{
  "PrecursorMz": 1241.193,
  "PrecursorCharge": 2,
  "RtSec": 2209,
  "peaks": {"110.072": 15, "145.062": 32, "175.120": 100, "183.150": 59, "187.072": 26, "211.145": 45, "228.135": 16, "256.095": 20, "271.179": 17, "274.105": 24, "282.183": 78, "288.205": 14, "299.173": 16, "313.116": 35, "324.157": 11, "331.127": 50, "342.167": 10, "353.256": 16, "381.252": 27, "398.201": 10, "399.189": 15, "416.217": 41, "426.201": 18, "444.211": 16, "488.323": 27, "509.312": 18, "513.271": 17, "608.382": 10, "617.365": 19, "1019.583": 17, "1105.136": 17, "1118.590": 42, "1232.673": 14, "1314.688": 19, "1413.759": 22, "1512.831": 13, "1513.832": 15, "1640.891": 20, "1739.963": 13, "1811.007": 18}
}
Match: GSEGLPIAVQVVGRPFQEETVLR, probability 90%
Molecular formula: C110H181N31O34; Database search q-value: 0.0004
Assigned peaks: b2 145.06; y1 175.12; int LP-CO 183.15; int EG 187.07; int LP 211.15; int VQ 228.14; b3-H2O 256.10; y2-NH3 271.18; b3 274.11; int PIA 282.18; y2 288.21; int AVQ 299.17; b4-H2O 313.12; b4 331.13; int GLPI 381.25; a5 416.22; b5-H2O 426.20; b5 444.21; y4 488.32; int PIAVQ 509.31; int PIAVQV 608.38; y5 617.37; y18++ 1019.58; y9 1118.59; parent-NH3++ 1232.67; y11-NH3 1314.69; y12-NH3 1413.76; y13-NH3 1512.83; y13-NH3 iso1 1513.83; y14-NH3 1640.89; y15-NH3 1739.96; y16-NH3 1811.01

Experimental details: The study covers Rattus norvegicus and Clonorchis sinensis. Sample details: time: adult stage. The protease here was trypsin. The measurements were made on LTQ Orbitrap Elite.